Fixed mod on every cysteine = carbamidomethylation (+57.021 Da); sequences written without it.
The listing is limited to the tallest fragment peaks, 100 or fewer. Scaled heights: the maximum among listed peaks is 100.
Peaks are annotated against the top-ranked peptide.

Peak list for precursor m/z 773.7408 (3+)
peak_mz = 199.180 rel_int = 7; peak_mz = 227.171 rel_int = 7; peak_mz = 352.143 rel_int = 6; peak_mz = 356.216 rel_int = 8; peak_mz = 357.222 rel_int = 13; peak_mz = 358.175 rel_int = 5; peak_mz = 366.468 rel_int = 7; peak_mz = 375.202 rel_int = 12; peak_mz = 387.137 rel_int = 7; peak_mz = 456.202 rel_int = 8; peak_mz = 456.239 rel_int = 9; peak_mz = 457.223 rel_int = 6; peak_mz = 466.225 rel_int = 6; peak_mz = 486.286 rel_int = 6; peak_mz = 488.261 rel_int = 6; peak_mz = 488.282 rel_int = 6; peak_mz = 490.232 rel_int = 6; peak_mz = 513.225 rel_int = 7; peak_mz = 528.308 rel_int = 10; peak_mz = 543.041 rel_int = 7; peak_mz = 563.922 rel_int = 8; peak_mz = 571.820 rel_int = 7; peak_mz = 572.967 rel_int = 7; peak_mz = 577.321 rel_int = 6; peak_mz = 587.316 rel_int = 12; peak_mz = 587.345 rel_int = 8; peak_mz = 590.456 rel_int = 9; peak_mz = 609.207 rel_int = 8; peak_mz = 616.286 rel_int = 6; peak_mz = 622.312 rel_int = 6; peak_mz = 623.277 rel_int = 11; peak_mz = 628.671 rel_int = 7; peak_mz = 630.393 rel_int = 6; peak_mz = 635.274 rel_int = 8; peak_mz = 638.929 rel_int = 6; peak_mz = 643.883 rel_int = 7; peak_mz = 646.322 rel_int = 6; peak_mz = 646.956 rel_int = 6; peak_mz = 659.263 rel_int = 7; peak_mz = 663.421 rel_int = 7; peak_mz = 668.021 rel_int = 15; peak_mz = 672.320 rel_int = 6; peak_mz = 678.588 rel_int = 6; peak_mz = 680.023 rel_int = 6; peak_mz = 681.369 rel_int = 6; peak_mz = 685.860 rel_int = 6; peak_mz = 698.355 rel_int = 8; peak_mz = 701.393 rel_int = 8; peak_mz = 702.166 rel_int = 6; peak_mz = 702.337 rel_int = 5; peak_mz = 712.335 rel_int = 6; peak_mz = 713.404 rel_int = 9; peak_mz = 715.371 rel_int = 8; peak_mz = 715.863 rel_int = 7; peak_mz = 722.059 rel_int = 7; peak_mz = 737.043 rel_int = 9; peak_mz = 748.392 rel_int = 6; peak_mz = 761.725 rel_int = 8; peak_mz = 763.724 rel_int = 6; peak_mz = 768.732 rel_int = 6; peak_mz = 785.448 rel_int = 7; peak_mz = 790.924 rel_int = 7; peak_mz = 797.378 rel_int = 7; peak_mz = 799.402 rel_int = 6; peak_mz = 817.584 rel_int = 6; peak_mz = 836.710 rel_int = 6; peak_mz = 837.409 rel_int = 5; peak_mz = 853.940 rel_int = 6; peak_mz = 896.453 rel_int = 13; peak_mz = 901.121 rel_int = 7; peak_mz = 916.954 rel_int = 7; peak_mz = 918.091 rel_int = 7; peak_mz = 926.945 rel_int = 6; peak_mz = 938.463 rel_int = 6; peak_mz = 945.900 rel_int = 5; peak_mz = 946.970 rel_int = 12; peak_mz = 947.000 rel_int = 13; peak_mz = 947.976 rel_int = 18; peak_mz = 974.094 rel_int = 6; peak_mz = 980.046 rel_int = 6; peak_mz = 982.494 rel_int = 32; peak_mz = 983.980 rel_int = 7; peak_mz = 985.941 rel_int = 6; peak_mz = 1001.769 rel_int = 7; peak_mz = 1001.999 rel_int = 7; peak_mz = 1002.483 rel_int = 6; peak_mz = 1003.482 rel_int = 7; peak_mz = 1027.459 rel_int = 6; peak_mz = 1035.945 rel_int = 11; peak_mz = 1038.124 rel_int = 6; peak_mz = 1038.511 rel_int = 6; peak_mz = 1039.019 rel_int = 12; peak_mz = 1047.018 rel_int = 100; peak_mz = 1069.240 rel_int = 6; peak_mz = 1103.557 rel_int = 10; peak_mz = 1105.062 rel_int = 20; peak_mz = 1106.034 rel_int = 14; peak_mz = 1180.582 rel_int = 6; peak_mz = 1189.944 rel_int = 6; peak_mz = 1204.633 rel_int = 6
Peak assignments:
y3 375.202
y4 488.282
y5 587.345
y6 701.393
y10 1204.633
y15++ 896.453
y16++ 946.970
y17++ 982.494
y18++ 1047.018
y19++ 1103.557
b3 356.216
b5 528.308
b11++ 622.312
y3-NH3 358.175
y16-NH3++ 938.463
y18-NH3++ 1038.511
a2 199.180
int LDFN 490.232
y18-NH3++ iso1 1039.019
Interpretation: LLEATSYLSHQLDFNVLNNK [very high]
Calculated monoisotopic mass: 2318.1907 Da | Error: +4.3 ppm | Protein's organism: Homo sapiens | Stretches of unproven order: S6-H10, L12-F14, N18-K20

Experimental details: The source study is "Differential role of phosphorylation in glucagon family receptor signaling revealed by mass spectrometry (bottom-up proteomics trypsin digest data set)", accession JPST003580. organism=Homo sapiens. Sample details: strain: FreeStyle 293-F; material: cells; treatment: biotinylated GCGR agonist; dose: 1 µM; time: 10 min. Digestion protease: trypsin.